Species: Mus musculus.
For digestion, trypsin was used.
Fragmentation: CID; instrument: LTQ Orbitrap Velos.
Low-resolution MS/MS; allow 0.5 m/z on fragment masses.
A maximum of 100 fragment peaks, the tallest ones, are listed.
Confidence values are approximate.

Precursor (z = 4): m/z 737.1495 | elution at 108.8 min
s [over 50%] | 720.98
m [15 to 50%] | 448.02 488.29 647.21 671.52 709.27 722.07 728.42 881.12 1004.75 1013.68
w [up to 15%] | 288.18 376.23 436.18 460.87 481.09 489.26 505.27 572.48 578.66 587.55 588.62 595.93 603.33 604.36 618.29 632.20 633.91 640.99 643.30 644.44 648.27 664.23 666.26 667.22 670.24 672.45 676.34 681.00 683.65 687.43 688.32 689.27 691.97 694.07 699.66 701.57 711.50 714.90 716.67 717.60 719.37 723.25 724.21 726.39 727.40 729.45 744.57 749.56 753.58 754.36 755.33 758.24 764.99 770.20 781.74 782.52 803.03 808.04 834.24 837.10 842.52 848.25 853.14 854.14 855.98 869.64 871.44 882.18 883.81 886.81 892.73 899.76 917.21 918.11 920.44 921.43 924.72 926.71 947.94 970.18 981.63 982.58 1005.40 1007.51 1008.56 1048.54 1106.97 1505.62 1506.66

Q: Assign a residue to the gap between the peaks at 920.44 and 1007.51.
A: The residue mass of serine (S) is 87.03, which matches the gap of 87.07.

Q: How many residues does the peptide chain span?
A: The peptide has 22 residues.

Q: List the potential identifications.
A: [+229.1629]-ASALAC[+125.0477]LK[+229.1629]VPEANSSWMDTVIR, probability 0.99

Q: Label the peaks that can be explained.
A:
- 720.98: b9^2+
- 671.52: b8^2+
- 1004.75: b15-H2O^2+
- 488.29: y4
- 1013.68: b15^2+
- 603.33: y5
- 970.18: b14^2+
- 753.58: y13^2+
- 926.71: b13^2+
- 869.64: b12^2+
- 834.24: b11^2+
- 920.44: y7
- 1007.51: y8
- 981.63: y15^2+
- 921.43: y7 M+1
- 489.26: y4 M+1
- 871.44: b6
- 643.30: b5
- 1505.62: y13
- 803.03: y14^2+
- 604.36: y5 M+1
- 288.18: y2
- 1008.56: y8 M+1
- 572.48: b4
- 1506.66: y13 M+1

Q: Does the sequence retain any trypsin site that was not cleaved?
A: Missed sites: 1, after K8.